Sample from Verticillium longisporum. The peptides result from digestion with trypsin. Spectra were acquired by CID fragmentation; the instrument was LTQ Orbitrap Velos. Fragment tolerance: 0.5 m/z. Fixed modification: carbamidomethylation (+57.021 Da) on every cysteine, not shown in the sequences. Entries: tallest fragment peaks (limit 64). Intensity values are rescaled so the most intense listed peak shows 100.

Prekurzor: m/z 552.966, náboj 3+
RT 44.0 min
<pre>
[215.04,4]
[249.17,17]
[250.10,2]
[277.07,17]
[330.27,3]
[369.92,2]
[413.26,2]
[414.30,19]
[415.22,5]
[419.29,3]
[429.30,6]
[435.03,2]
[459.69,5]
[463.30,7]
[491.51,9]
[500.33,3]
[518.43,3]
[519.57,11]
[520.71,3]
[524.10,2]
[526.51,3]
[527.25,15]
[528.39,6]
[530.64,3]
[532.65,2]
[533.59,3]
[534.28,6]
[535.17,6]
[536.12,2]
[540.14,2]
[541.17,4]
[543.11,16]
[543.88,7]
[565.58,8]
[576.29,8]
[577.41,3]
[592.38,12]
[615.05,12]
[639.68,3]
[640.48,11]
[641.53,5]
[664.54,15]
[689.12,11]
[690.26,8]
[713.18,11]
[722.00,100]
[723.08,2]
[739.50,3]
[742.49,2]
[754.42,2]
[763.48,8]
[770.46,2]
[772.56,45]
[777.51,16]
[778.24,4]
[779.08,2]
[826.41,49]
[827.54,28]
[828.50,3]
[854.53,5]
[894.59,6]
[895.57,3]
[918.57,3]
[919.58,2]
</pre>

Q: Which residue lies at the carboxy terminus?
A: K (lysine).

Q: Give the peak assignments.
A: 491.51 y5 | 592.38 y6 | 739.50 y7 | 854.53 y8 | 565.58 y10²⁺ | 615.05 y11²⁺ | 664.54 y12²⁺ | 722.00 y13²⁺ | 772.56 y14²⁺ | 330.27 b3 | 429.30 b4 | 918.57 b8 | 763.48 y14-H2O²⁺

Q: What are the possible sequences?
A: ITDVVFKDFTGTVSK (prob. 99%)

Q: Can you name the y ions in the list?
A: y5, y6, y7, y8, y10, y11, y12, y13 and y14.

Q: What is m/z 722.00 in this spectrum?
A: The signal at m/z 722.00 corresponds to y13²⁺, namely the last 13 residues (DVVFKDFTGTVSK), charge 2+.

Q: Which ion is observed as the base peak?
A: Ion: y13²⁺. m/z: 722.00. Corresponds to the last 13 residues (DVVFKDFTGTVSK), charge 2+.